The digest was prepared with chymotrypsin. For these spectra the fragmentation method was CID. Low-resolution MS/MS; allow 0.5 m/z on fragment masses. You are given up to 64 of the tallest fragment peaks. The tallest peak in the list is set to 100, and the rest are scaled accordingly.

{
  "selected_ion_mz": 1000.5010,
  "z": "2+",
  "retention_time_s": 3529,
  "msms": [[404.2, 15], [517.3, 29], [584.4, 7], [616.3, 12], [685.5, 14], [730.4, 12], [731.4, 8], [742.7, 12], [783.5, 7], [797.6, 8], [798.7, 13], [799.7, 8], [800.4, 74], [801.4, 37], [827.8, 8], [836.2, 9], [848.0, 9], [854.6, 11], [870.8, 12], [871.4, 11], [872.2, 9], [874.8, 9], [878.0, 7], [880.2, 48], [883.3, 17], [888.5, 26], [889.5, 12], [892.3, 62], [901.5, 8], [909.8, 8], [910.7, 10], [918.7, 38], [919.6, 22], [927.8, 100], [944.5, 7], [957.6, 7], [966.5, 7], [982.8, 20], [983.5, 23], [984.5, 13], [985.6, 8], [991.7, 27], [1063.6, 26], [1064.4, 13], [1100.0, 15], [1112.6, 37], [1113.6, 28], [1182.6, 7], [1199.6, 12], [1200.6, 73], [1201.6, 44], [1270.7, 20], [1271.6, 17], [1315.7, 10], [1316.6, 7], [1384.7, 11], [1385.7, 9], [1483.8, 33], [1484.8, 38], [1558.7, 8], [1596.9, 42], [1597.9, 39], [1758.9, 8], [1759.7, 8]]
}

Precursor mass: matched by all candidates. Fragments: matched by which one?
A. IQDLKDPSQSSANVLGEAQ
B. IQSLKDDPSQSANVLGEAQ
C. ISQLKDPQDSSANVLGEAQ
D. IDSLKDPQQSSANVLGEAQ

Option B, IQSLKDDPSQSANVLGEAQ.

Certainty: firm
Peak labels: 404.2: y4, 517.3: y5, 616.3: y6, 685.5: b6, 730.4: y7, 800.4: b7, 880.2: y17^2, 888.5: y9, 889.5: y9 iso1, 927.8: b18^2, 966.5: b9-H2O, 991.7: precursor-H2O^2, 1112.6: b10, 1113.6: b10 iso1, 1199.6: b11, 1200.6: y12, 1201.6: y12 iso1, 1270.7: b12, 1271.6: b12 iso1, 1315.7: y13, 1316.6: y13 iso1, 1384.7: b13, 1385.7: b13 iso1, 1483.8: b14, 1484.8: b14 iso1, 1558.7: y15, 1596.9: b15, 1597.9: b15 iso1, 1758.9: y17, 1759.7: y17 iso1